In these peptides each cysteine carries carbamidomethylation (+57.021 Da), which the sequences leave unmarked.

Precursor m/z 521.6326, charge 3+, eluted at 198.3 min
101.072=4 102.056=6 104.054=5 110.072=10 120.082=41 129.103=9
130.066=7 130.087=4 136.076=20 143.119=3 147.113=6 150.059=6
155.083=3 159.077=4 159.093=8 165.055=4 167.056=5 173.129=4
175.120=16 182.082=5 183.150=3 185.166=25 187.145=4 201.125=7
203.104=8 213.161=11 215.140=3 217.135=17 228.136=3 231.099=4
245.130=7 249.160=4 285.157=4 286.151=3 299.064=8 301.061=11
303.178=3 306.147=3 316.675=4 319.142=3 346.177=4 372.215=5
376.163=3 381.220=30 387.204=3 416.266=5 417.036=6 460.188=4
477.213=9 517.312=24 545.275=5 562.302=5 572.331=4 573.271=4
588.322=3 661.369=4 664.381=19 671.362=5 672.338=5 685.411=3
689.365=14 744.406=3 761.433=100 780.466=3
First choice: IVTGFNGIPFTIQR - firm
Formula: C73H115N19O19 | Share of listed intensity explained: 66% | Protein: Serine/threonine-protein phosphatase 4 regulatory subunit 2 (PPP4R2, Q9NY27) | Neutral mass: 1561.876 Da
Peaks accounted for:
175.120 → y1 +R
303.178 → y2 +Q
416.266 → y3 +I
517.312 → y4 +T
664.381 → y5 +F
761.433 → y6 +P
381.220 → y6²⁺
213.161 → b2 +IV
689.365 → b7
286.151 → y2-NH3
744.406 → y6-NH3
372.215 → y6-H2O²⁺
588.322 → y10-NH3²⁺
672.338 → b7-NH3
185.166 → a2
661.369 → a7
159.077 → internal TG
173.129 → internal VT-CO
187.145 → internal TI-CO
201.125 → internal VT
215.140 → internal TI
217.135 → internal PF-CO
245.130 → internal PF
285.157 → internal NGI
306.147 → internal TGF
319.142 → internal GFN
346.177 → internal PFT
376.163 → internal GFNG
101.072 → imm(Q)
120.082 → imm(F)

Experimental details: Biological source: Homo sapiens. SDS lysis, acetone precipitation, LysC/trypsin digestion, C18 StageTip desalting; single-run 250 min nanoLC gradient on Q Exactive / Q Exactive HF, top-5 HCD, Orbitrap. The sample: material: cell line; clinical group: cervical cancer; strain: ME180. enzyme=trypsin. The technique used to fragment the peptides was HCD.